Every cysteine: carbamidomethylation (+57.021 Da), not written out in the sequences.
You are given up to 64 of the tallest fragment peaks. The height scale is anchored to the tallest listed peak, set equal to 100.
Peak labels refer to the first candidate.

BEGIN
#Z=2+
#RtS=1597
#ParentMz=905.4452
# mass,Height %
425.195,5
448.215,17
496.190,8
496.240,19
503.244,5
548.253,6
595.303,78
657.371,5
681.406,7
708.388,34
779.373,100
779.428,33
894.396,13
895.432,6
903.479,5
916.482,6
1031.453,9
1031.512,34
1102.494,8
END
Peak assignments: GMHV internal at 425.195 | y4+ at 448.215 | b5+ at 496.240 | b6+ at 595.303 | b7+ at 708.388 | y7+ at 779.373 | b8+ at 779.428 | y8+ at 894.396 | b9+ at 916.482 | y9+ at 1031.453 | b10+ at 1031.512 | y10+ at 1102.494
Top candidate: GLGMHVIAHDPYASADR - probable
Precursor mass error: +7.2 ppm | Bond coverage: 7 of 16 | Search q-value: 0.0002 | Precursor neutral mass: 1808.876 Da | Order not shown by the fragments: G1-H5, P11-A13, S14-R17

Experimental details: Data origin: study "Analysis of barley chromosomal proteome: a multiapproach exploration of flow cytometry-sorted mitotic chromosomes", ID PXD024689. The sample originates from Hordeum vulgare. The study characterises the proteome of barley mitotic metaphase chromosomes purified by flow cytometric sorting, testing several nuclease-assisted protein extraction and peptide fractionation protocols. Enrichment of chromosomal proteins was assessed against the original root-tip homogenate and the chromosome-depleted fraction. Sample details: strain: Morex. The peptides come from proteins digested with trypsin. Measurements were performed with maXis as the instrument.